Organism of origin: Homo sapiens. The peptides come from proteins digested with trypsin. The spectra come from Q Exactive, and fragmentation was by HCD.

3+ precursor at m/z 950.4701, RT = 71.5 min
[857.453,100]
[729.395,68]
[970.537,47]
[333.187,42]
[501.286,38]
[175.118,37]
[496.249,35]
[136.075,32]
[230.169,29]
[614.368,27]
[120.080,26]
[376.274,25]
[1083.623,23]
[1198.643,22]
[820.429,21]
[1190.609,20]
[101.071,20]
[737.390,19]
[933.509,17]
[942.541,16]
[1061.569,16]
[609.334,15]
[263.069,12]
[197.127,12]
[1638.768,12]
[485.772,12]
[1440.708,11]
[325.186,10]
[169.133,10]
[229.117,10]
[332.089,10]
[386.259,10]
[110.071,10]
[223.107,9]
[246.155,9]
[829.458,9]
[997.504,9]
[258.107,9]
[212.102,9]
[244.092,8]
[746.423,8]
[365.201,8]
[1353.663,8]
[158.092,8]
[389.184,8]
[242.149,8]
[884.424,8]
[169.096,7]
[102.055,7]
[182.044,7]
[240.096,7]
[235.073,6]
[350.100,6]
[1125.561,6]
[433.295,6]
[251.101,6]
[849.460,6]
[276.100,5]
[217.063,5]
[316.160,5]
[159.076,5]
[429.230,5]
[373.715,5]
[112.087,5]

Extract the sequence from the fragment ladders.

The precursor m/z of 950.4701 at charge 3+ translates to a neutral mass of 2848.388 Da.

y ions in order from the C-terminus, measured from water plus a proton (19.018):
y1 175.118: +156.100 = R
y2 246.155: +71.037 = A
y3 333.187: +87.032 = S
y4 496.249: +163.062 = Y
y5 609.334: +113.085 = L/I
y6 737.390: +128.056 = Q
y7 884.424: +147.034 = M(+15.99)
y8 997.504: +113.080 = L/I
y9 1125.561: +128.057 = Q
Last y ion to MH+: 1723.83 = residues left unassigned

b series from the N-terminal end, starting value H+ (1.007):
b ion 386.259: +385.252 = tentatively R, or G + V, after taking off the terminal +229.16, order unknown
b ion 501.286: +115.027 = D
b ion 614.368: +113.082 = L/I
b ion 729.395: +115.027 = D
b ion 857.453: +128.058 = Q
b ion 970.537: +113.084 = L/I
b ion 1083.623: +113.086 = L/I
b ion 1198.643: +115.020 = D

Between the cleavages of b 1198.643 and y 1125.561, by the precursor mass: 526.20 = residues left unassigned

Putting the steps together: (385.252 Da)DLDQLLD(526.20 Da)QLM[Oxidation]QLYSAR. This is not a full sequence. Each L may be isoleucine.

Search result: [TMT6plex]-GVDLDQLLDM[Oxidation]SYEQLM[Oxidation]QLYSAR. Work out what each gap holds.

Gap 385.252 -> [TMT6plex]-GV (385.253)
Gap 526.20 -> M[Oxidation]SYE (526.173)
Peptide mass: 2848.383 Da (calculated).

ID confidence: near certain
Labelled peaks:
101.071  imm Q
102.055  imm E
112.087  imm R-NH3
136.075  imm Y
158.092  y1-NH3
159.076  internal-SA
175.118  y1
217.063  internal-M[Oxidation]S-H2O
223.107  internal-SY-CO
229.117  internal-DL
230.169  whole tag
235.073  internal-M[Oxidation]S
240.096  internal-EQ-H2O
242.149  internal-QL
244.092  internal-DQ
246.155  y2
251.101  internal-SY
258.107  internal-EQ
263.069  internal-DM[Oxidation]
276.100  internal-M[Oxidation]Q
316.160  y3-NH3
332.089  internal-DM[Oxidation]S-H2O
333.187  y3
350.100  internal-DM[Oxidation]S
386.259  b2
389.184  internal-QLM[Oxidation]
496.249  y4
501.286  b3
609.334  y5
614.368  b4
729.395  b5
737.390  y6
820.429  y7-CH4SO
829.458  a6
857.453  b6
884.424  y7
933.509  y8-CH4SO
942.541  a7
970.537  b7
997.504  y8
1061.569  y9-CH4SO
1083.623  b8
1125.561  y9
1190.609  y10-CH4SO
1198.643  b9
1440.708  y12-CH4SO